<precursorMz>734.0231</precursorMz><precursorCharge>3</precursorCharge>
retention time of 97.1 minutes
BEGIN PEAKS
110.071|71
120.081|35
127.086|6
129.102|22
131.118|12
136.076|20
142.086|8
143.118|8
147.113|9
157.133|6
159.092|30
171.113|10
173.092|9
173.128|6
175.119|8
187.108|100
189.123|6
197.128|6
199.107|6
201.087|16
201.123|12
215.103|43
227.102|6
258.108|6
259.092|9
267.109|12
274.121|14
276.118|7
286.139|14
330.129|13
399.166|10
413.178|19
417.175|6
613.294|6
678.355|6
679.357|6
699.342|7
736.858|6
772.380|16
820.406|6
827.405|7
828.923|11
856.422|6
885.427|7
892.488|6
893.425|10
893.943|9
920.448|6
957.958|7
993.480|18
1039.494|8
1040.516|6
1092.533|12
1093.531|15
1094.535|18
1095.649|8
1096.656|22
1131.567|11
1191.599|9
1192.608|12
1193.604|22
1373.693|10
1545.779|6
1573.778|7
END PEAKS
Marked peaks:
* 276.118 = y(2)
* 413.178 = y(3)
* 613.294 = y(5)
* 1039.494 = y(9)
* 736.858 = y(12)++
* 772.380 = y(13)++
* 828.923 = y(14)++
* 893.425 = y(15)++
* 957.958 = y(16)++
* 993.480 = y(17)++
* 215.103 = b(2)
* 286.139 = b(3)
* 258.108 = y(2)-H2O
* 259.092 = y(2)-NH3
* 820.406 = y(14)-NH3++
* 885.427 = b(16)-H2O++
* 187.108 = a(2)
* 143.118 = int VA-CO
* 171.113 = int VA
* 173.092 = int AE-CO
* 173.128 = int SL-CO
* 199.107 = int PT
* 201.087 = int AE
* 201.123 = int SL
* 267.109 = int HE
* 330.129 = int AEE
* 110.071 = imm. H
* 136.076 = imm. Y
Peptide: DVAEEIANYRPTIDSLHEQ [confident, 99%]
Mods: none
Error: +1.4 ppm
Backbone bonds with an ion: 10 of 18
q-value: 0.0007
Source protein: Spectrin beta chain (SPTBN1, A0A3Q1MXU7)
Residues: 788-806
Precursor neutral mass: 2199.047 Da
Residues the ladder does not order: D1-V2, N8-R10, P11-D14, S15-L16, E18-Q19

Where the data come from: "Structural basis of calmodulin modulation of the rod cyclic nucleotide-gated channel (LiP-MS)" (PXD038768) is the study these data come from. Organism of origin: Bos taurus. Recorded for this sample: material: rod outer segment membranes. Digestion was done with trypsin. Peptides were fragmented with HCD and the spectra were recorded on Orbitrap Exploris 480.